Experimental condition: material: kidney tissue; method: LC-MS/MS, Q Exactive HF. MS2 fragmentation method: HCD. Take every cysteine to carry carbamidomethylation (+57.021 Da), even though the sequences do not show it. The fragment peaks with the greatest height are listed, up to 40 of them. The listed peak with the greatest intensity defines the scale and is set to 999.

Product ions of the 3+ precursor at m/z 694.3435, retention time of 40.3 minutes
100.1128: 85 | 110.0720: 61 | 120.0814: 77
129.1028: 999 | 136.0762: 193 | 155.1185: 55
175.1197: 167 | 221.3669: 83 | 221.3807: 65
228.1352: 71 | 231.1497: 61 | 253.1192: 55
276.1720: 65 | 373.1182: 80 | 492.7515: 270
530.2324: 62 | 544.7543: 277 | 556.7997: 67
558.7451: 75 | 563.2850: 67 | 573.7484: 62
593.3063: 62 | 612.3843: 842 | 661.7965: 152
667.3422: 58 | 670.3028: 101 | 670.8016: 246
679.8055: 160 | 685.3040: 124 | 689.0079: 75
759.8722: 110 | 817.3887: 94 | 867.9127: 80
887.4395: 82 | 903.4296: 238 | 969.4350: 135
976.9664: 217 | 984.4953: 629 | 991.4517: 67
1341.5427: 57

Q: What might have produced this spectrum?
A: KFATDGEGYKPCDPQVIR (99%)

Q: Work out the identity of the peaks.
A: {"120.0814": "imm. F", "136.0762": "imm. Y", "175.1197": "y1", "228.1352": "internal-QV", "276.1720": "b2", "373.1182": "internal-PCD", "492.7515": "y8++", "556.7997": "y9++", "563.2850": "b5", "612.3843": "y5", "759.8722": "y13++", "817.3887": "y14++", "867.9127": "y15++", "887.4395": "y7", "903.4296": "y16++", "969.4350": "b9", "976.9664": "y17++", "984.4953": "y8"}

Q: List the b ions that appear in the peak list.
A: b2, b5 and b9.

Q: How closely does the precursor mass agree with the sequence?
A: Error in ppm: +1.9 (calculated m/z 694.3422).

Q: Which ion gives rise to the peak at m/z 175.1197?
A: The ion observed at m/z 175.1197 is y1. It represents the last residue (R), charge 1+.

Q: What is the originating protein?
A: Spectrin beta chain, non-erythrocytic 1 (SPTBN1, Q01082), residues 593 to 610.